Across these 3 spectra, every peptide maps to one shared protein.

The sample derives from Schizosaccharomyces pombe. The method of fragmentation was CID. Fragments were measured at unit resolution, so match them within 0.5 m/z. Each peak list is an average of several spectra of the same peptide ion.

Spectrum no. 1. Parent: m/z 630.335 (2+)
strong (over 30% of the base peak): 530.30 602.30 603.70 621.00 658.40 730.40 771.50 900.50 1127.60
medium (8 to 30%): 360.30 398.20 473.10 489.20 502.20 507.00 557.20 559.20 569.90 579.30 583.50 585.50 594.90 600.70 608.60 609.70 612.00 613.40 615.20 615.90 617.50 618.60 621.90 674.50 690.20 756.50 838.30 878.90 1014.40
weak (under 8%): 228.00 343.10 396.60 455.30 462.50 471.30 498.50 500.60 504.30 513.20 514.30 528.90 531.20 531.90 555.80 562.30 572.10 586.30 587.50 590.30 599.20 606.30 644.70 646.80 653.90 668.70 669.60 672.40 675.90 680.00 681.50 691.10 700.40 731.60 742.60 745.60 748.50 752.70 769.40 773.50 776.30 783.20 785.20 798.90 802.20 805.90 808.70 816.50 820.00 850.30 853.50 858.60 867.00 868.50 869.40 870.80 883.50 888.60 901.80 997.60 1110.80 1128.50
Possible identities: {"DLPYLQGLNIN": "99%"}
Peaks accounted for: 730.40 [b6] | 530.30 [y5] | 602.30 [b5] | 658.40 [y6] | 621.00 [prec-H2O++] | 900.50 [b8] | 1127.60 [b10] | 771.50 [y7] | 360.30 [y3] | 489.20 [b4] | 883.50 [b8-NH3] | 455.30 [y4-H2O] | 731.60 [b6 isotope] | 531.20 [y5 isotope] | 471.30 [b4-H2O] | 997.60 [b9-NH3] | 769.40 [b7-H2O] | 1128.50 [b10 isotope]

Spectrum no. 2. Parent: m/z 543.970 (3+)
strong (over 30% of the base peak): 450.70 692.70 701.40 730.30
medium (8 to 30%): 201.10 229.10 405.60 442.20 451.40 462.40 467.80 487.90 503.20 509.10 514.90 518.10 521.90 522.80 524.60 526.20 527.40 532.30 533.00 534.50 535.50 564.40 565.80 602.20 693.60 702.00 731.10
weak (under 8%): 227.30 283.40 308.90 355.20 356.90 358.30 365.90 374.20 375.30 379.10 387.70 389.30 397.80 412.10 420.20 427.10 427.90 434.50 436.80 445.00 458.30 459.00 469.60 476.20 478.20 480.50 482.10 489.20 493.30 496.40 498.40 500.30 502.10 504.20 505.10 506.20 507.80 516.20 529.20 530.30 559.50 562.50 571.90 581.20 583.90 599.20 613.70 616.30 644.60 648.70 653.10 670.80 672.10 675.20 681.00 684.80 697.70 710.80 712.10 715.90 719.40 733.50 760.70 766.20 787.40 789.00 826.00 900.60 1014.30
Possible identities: {"DLPYLQGLNINTIR": "99%"}
Peaks accounted for: 701.40 [y12++] | 730.30 [y6 or b6] | 450.70 [y8++ or b8++] | 503.20 [y4] | 514.90 [y9++] | 201.10 [a2] | 602.20 [b5] | 229.10 [b2] | 564.40 [b10++] | 616.30 [y5] | 504.20 [y4 isotope] | 787.40 [b7] | 489.20 [b4]

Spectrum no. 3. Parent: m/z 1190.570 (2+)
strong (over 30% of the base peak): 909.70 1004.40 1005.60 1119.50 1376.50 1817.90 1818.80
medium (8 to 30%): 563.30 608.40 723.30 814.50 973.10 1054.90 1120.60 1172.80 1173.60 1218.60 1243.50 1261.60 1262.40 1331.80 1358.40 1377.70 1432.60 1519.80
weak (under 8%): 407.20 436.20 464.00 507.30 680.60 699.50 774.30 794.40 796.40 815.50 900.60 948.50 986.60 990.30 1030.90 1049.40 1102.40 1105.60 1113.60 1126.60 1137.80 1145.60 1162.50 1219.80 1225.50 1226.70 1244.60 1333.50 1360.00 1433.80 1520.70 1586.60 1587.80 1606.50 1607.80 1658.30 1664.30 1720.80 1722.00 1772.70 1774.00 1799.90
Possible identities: {"GVDYQPGGSSTLVDPLADTSIC(+57.02)K": "99%"}
Peaks accounted for: 1004.40 [y9] | 1817.90 [y18] | 1119.50 [y10] | 1818.80 [y18 isotope] | 909.70 [y18++] | 1376.50 [b14] | 1005.60 [y9 isotope] | 1120.60 [y10 isotope] | 1261.60 [b13] | 1218.60 [y11] | 1377.70 [b14 isotope] | 1243.50 [b13-H2O] | 1331.80 [y12] | 1519.80 [y14] | 1054.90 [y20++] | 723.30 [y6] | 1262.40 [b13 isotope] | 608.40 [y5] | 1432.60 [y13] | 563.30 [b5] | 1520.70 [y14 isotope] | 1145.60 [b12-NH3] | 1162.50 [b12] | 1772.70 [b18] | 1799.90 [y18-H2O] | 794.40 [y7] | 948.50 [b10] | 407.20 [a4] | 1049.40 [b11] | 1720.80 [y17] | 507.30 [y4] | 986.60 [y9-H2O] | 1722.00 [y17 isotope] | 774.30 [b8]

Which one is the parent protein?
1,3-beta-glucanosyltransferase gas5 (gas5, O13692).

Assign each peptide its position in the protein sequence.
GVDYQPGGSSTLVDPLADTSICK (49-71), DLPYLQGLNIN (73-83), DLPYLQGLNINTIR (73-86).

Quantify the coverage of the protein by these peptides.
Covered: 37 of 510 residues = 7%.